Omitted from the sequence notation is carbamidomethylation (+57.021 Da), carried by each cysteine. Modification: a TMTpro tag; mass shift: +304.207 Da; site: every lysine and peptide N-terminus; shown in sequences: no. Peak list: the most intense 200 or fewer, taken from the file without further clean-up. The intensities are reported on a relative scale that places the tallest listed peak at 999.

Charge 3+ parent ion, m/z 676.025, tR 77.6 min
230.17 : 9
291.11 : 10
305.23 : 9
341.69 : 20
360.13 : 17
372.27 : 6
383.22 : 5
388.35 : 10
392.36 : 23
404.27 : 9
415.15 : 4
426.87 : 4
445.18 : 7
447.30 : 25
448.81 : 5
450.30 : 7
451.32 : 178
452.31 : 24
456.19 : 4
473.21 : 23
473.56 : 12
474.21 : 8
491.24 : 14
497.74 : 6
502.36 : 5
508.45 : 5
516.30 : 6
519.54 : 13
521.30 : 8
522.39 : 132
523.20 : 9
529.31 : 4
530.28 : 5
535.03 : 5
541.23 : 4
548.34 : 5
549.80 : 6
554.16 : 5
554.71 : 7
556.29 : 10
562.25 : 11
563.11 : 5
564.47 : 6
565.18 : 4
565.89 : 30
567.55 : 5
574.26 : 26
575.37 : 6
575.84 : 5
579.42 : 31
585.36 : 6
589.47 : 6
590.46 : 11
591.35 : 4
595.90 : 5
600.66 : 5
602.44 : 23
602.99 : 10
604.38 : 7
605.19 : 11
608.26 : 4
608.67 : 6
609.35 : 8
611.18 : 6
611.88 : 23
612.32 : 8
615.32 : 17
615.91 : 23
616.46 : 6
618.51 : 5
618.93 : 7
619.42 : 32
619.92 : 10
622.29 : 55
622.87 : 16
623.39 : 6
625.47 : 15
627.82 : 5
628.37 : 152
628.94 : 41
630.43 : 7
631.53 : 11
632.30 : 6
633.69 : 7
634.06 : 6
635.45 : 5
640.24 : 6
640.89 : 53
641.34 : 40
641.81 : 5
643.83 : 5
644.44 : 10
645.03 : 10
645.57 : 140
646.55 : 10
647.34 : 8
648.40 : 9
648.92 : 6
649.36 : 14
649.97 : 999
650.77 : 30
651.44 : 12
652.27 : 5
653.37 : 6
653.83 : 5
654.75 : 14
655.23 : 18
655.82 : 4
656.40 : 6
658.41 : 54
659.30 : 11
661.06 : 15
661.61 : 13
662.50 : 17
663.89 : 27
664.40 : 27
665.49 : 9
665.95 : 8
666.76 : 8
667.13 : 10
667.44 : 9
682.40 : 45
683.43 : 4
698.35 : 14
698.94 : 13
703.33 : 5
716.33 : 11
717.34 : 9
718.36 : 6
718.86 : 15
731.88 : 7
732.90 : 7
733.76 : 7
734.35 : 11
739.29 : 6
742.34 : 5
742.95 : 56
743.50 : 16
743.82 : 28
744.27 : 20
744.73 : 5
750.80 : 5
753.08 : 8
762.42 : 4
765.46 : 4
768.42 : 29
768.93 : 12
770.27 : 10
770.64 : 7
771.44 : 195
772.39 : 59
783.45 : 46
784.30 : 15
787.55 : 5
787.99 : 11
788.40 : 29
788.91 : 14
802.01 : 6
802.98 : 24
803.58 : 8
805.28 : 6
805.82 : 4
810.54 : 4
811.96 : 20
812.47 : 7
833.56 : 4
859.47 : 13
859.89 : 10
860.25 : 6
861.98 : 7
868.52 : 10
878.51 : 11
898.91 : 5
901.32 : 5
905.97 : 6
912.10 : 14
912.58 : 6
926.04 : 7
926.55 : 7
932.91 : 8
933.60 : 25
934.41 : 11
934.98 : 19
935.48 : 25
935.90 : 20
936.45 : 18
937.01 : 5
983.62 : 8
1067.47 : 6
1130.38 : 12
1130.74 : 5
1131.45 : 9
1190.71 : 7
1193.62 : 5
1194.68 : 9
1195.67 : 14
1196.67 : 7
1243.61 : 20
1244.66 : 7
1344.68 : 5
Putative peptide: FGYVPDM(+15.99)ITCAK [0.99]
Modified residues: oxidation on M7 | Elemental formula: C79[13C]14H146N16[15N]4O25S2 | Calculated monoisotopic mass: 2025.0561 Da | Bond coverage: 7 of 11 | Precursor neutral mass: 2025.053 Da | Order not fixed by the main ion series: G2-V4, P5-M7
Peak annotations: 392.36 -> y4++; 451.32 -> y1+; 452.31 -> b1+; 522.39 -> y2+; 523.20 -> y2+ M+1; 565.89 -> b7++; 619.42 -> y8-H2O++; 622.29 -> b8++; 628.37 -> y8++; 663.89 -> b9-H2O++; 682.40 -> y3+; 683.43 -> y3+ M+1; 771.44 -> b4+; 772.39 -> b4+ M+1; 783.45 -> y4+; 784.30 -> y4+ M+1

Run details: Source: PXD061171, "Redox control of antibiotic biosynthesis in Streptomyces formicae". The sample derives from Streptomyces formicae. Sample conditions: material: whole-cell biomass; medium: SFM agar; time: 5 days growth. Digestion was done with trypsin. Mass spectrometer Orbitrap Eclipse, fragmentation CID. Fragment tolerance: 0.5 m/z.